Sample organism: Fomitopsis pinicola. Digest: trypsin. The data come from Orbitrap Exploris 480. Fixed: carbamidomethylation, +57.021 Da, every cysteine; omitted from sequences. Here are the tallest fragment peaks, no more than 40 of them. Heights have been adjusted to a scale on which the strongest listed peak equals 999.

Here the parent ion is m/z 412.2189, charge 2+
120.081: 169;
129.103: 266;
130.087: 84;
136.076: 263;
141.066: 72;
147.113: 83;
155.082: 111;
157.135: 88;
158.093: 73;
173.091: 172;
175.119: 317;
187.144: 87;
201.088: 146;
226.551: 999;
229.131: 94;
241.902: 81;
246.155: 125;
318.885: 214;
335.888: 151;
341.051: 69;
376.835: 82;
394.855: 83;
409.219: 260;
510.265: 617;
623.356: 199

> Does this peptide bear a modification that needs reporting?
No, none.

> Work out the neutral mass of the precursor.
822.423 Da. Working: subtract the proton mass 1.00728 from the m/z, then multiply by 2.

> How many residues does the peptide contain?
Residues: 7.

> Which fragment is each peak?
136.076 → immonium Y
158.093 → y1-NH3
173.091 → a2
175.119 → y1
201.088 → b2
229.131 → y2-NH3
246.155 → y2
409.219 → y3
510.265 → y4
623.356 → y5

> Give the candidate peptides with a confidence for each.
EAITYAR [0.99]

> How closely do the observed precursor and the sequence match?
theoretical_mz=412.2191; error=-0.4 ppm.

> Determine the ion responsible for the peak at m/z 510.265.
Identity of m/z 510.265: y4 - the last 4 residues (TYAR), charge 1+.

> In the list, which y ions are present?
y1, y2, y3, y4 and y5.